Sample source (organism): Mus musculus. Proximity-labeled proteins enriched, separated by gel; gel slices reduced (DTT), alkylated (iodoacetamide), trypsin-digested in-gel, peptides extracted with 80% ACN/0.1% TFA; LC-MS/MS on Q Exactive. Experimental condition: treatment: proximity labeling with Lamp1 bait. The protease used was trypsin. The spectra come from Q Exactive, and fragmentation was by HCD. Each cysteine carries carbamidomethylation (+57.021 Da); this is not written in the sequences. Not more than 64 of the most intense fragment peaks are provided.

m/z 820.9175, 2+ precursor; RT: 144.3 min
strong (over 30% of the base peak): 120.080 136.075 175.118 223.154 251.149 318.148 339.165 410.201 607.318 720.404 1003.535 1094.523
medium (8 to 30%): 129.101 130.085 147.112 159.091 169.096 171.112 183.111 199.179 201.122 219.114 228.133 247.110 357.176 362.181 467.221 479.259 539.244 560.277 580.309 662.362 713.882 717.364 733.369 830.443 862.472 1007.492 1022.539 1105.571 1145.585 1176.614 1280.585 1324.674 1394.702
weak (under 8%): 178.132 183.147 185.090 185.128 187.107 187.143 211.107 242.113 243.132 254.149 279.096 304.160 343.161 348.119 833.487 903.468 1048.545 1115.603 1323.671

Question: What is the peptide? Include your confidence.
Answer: M[Oxidation]VAFAGWSLPVQYR (prob. 99%)

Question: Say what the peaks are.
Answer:
| m/z | ion |
|---|---|
| 120.080 | F immonium |
| 136.075 | Y immonium |
| 159.091 | W immonium |
| 175.118 | y1 |
| 183.111 | b2-64 |
| 219.114 | a2 |
| 247.110 | b2 |
| 254.149 | b3-64 |
| 318.148 | b3 |
| 580.309 | y10-17^2 |
| 662.362 | y5 |
| 862.472 | y7 |
| 1048.545 | y8 |
| 1105.571 | y9 |
| 1176.614 | y10 |
| 1323.671 | y11 |
| 1394.702 | y12 |

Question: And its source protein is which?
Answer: Aminomethyltransferase, mitochondrial (Amt, Q8CFA2), residues 49 to 62.

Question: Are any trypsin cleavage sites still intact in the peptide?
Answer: It has none.

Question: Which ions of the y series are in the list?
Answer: y1, y5, y7, y8, y9, y10, y11 and y12.